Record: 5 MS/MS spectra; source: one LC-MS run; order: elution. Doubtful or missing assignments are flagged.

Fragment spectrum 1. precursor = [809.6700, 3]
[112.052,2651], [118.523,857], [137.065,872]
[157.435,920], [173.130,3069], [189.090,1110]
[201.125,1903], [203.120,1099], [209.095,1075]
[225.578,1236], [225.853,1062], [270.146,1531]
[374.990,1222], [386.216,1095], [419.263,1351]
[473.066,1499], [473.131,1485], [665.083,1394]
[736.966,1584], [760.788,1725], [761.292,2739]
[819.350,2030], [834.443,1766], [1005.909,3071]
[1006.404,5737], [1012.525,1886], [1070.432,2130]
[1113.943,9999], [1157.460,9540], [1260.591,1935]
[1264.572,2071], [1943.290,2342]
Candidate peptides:
  LSSEDEEEDEAEDDQSEASGKK	90%
Fragment annotation: y20²⁺ (1113.943), y21²⁺ (1157.460), y18²⁺ isotope (1006.404), y18²⁺ (1005.909), a2 (173.130), y19²⁺ (1070.432), y12 (1264.572), y15²⁺ (819.350), b2 (201.125), y8 (834.443), b3-H2O (270.146), y4 (419.263)

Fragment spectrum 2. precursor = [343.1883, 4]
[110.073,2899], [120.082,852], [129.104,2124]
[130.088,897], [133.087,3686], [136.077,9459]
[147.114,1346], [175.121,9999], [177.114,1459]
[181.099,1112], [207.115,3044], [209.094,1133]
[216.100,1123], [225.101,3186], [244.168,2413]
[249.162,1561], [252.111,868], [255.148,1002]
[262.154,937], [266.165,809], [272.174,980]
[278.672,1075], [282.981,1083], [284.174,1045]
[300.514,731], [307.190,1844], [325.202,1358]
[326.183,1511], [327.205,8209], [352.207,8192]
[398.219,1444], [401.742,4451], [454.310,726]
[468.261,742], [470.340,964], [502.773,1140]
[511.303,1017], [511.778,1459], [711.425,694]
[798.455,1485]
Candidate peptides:
  AYISHSSLINHK	99%
Fragment annotation: imm. Y (136.077), a2 (207.115), imm. H (110.073), y1-H2O (129.104), y7 (798.455), y9²⁺ (511.778), y3 (398.219), y1 (147.114), y9-H2O²⁺ (502.773), y2 (284.174), y4 (511.303), y1-NH3 (130.088), y2-H2O (266.165), y8²⁺ (468.261), y6 (711.425)

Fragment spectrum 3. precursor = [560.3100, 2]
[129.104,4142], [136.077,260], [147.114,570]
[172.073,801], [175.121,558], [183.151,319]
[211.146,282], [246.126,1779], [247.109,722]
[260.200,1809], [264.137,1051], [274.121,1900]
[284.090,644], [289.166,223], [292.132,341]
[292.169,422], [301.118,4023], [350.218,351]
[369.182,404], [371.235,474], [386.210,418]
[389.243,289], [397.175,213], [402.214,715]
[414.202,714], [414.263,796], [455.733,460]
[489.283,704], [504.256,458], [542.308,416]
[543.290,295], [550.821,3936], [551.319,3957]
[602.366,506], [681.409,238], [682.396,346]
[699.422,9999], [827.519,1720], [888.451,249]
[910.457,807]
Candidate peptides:
  QYKPLSLNR at M+1	90%
Fragment annotation: y6 (699.422), prec-H2O²⁺ isotope (551.319), prec-H2O²⁺ (550.821), b2-H2O (274.121), y7 (827.519), a2 (264.137), y7²⁺ (414.263), b3-H2O (402.214), y4 (489.283), y1 (175.121), y5 (602.366), int. YK (292.169), y6²⁺ (350.218), y6-NH3 (682.396), b2 (292.132), int. PL-CO (183.151), int. PL (211.146), imm. Y (136.077), y6-H2O (681.409), y2 (289.166)

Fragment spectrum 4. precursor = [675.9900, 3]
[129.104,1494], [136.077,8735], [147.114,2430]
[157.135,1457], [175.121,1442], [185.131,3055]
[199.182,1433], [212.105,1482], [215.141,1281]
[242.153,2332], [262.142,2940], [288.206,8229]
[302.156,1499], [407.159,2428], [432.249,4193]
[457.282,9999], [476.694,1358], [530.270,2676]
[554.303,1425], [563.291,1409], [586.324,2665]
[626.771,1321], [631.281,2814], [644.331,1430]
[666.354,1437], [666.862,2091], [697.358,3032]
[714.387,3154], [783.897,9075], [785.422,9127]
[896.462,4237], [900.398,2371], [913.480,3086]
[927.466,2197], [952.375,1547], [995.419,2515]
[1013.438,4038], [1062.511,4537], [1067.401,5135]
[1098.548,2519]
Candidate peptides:
  QLYQDYSDVQAQEPNVK at M+1	50%
  QLYQ(+0.98)DYSDVQAQEPNVK	25%
  QLYQDYSDVQ(+0.98)AQEPNVK	5%
  another sequence or form	20%
Fragment annotation (best match): y4 (457.282), y7 (785.422), imm. Y (136.077), y8-NH3 (896.462), b8 (1013.438), y6 (714.387), y8 (913.480), y6-NH3 (697.358), b5-NH3 (631.281), y5 (586.324), b8-H2O (995.419), y1 (147.114), int. YQD (407.159), b2 (242.153), y1-H2O (129.104), int. PN (212.105)

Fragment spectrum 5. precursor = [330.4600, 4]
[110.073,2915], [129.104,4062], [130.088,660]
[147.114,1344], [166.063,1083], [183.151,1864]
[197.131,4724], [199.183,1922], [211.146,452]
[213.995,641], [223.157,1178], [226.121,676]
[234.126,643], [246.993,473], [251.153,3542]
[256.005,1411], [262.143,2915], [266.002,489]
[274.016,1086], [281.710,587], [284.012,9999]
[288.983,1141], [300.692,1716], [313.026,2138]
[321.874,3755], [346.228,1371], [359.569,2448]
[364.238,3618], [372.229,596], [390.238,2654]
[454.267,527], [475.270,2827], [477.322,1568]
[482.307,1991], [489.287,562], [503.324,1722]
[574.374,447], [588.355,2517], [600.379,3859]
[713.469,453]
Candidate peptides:
  ELIHLLPIKDK	99%
Fragment annotation: y1-H2O (129.104), y5 (600.379), y8³⁺ (321.874), int. LIH (364.238), int. IH (251.153), imm. H (110.073), y2 (262.143), b4-H2O (475.270), y3 (390.238), b5-H2O (588.355), y9³⁺ (359.569), y8²⁺ (482.307), int. LP-CO (183.151), y4 (503.324), y5²⁺ (300.692), int. LIHL (477.322), y1 (147.114), int. IH-CO (223.157), y1-NH3 (130.088), y3-H2O (372.229), y6 (713.469), int. LP (211.146)

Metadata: Sample: Homo sapiens. The digest was prepared with trypsin. Precursor fragmentation: HCD.